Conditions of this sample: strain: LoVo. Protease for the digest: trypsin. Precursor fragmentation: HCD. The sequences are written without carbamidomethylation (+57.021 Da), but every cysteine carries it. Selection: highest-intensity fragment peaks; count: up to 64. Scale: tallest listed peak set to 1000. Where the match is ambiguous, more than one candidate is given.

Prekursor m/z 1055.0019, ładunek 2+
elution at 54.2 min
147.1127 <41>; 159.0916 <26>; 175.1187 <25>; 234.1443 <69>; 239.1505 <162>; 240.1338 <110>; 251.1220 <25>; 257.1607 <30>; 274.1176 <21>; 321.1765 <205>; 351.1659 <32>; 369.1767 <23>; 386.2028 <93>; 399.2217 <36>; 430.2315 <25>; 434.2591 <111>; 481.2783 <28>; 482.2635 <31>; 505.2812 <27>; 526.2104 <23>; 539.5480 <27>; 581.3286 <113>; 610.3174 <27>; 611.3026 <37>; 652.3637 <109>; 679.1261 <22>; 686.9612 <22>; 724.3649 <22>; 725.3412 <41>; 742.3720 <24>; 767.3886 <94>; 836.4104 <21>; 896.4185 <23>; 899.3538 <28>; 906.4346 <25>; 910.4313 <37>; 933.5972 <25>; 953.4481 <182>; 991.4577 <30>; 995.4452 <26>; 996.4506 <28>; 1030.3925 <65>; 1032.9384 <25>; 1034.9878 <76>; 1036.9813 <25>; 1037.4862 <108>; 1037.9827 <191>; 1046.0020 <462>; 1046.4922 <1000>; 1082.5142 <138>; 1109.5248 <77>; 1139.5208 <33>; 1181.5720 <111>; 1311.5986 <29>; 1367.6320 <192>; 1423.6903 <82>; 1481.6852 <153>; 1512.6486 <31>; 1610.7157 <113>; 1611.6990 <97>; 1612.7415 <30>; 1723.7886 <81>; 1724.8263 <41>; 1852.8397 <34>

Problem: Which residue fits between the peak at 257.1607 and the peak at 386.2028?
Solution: The difference is 129.0421, which corresponds to glutamate (E), residue mass 129.0426.

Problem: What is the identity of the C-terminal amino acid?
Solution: Lysine, K.

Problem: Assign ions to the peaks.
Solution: 1046.4922 = precursor-17^2, 1046.0020 = precursor-18^2, 321.1765 = y3, 1367.6320 = y13, 953.4481 = y9, 239.1505 = b2-18, 1481.6852 = y14, 1610.7157 = y15, 581.3286 = y5, 1181.5720 = y11, 434.2591 = y4, 240.1338 = b2-17, 652.3637 = y6, 767.3886 = y7, 386.2028 = b3, 1723.7886 = y16, 234.1443 = y2, 725.3412 = b6-17, 147.1127 = y1, 910.4313 = b8-18, 611.3026 = b5-17, 1852.8397 = y17, 1139.5208 = b10-17, 482.2635 = b4-17, 257.1607 = b2, 481.2783 = b4-18, 610.3174 = b5-18, 742.3720 = b6, 369.1767 = b3-17, 724.3649 = b6-18

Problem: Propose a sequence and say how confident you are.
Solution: QKELENGEVEGEDAFLSSK
Certainty: very high

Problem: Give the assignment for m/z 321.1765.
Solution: m/z 321.1765 is y3: the last 3 residues (SSK), charge 1+.